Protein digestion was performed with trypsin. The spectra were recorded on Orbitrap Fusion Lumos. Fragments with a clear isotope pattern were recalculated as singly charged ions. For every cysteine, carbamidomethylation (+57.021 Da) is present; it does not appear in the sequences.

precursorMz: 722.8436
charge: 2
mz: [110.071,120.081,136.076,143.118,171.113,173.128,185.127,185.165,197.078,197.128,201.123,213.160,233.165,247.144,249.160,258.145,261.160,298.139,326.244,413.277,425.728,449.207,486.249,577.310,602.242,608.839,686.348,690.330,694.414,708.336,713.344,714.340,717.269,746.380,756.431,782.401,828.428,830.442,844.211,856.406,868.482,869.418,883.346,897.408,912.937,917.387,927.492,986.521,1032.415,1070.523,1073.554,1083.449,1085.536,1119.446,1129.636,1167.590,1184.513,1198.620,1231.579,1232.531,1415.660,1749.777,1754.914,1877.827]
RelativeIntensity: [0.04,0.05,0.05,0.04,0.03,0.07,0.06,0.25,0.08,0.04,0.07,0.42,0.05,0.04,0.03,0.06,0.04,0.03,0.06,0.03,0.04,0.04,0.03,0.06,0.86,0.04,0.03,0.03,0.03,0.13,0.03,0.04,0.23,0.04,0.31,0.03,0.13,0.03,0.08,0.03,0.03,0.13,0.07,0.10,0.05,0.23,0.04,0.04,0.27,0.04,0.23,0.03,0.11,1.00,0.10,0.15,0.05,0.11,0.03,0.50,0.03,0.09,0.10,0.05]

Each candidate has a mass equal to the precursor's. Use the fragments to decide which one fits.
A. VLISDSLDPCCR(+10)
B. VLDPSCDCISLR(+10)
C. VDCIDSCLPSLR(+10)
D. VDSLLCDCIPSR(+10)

The answer is A. Looking at matched b and y ions, we get 10 for A, 3 for B, 1 for C and 2 for D.

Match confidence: 0.99
Ion assignments: 185.13 [y1], 602.24 [y4], 717.27 [y5], 917.39 [y7], 1032.42 [y8], 1119.45 [y9], 1232.53 [y10], 213.16 [b2], 326.24 [b3], 413.28 [b4], 185.17 [a2], 173.13 [internal-IS-CO], 201.12 [internal-IS]